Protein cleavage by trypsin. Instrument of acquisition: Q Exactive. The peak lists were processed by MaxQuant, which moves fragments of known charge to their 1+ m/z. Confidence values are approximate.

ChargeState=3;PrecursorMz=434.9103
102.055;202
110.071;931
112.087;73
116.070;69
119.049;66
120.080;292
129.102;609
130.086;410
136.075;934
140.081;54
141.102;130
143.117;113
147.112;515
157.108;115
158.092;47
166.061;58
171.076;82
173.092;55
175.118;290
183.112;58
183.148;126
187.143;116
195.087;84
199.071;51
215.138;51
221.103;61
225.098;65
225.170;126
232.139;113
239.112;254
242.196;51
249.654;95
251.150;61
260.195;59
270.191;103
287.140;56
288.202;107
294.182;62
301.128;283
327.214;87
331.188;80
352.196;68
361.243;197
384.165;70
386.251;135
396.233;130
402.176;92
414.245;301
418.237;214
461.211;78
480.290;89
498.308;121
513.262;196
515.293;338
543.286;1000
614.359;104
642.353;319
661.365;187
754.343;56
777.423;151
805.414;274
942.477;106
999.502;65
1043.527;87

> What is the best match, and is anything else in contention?
* RIGSEVYHTLK	0.99

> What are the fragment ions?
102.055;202 [imm(E)]
110.071;931 [imm(H)]
112.087;73 [imm(R-NH3)]
116.070;69 [?]
119.049;66 [?]
120.080;292 [?]
129.102;609 [y1-H2O]
130.086;410 [y1-NH3]
136.075;934 [imm(Y)]
140.081;54 [?]
141.102;130 [?]
143.117;113 [?]
147.112;515 [y1]
157.108;115 [?]
158.092;47 [?]
166.061;58 [?]
171.076;82 [?]
173.092;55 [?]
175.118;290 [?]
183.112;58 [?]
183.148;126 [?]
187.143;116 [internal-TL-CO]
195.087;84 [?]
199.071;51 [?]
215.138;51 [internal-TL]
221.103;61 [internal-HT-H2O]
225.098;65 [?]
225.170;126 [?]
232.139;113 [?]
239.112;254 [internal-HT]
242.196;51 [a2]
249.654;95 [y4^2]
251.150;61 [?]
260.195;59 [y2]
270.191;103 [b2]
287.140;56 [?]
288.202;107 [?]
294.182;62 [?]
301.128;283 [internal-YH]
327.214;87 [b3]
331.188;80 [y5^2]
352.196;68 [internal-HTL]
361.243;197 [y3]
384.165;70 [internal-YHT-H2O]
386.251;135 [a4]
396.233;130 [b4-H2O]
402.176;92 [internal-YHT]
414.245;301 [b4]
418.237;214 [?]
461.211;78 [?]
480.290;89 [y4-H2O]
498.308;121 [y4]
513.262;196 [b9-H2O^2]
515.293;338 [a5]
543.286;1000 [b5]
614.359;104 [a6]
642.353;319 [b6]
661.365;187 [y5]
754.343;56 [?]
777.423;151 [a7]
805.414;274 [b7]
942.477;106 [b8]
999.502;65 [?]
1043.527;87 [b9]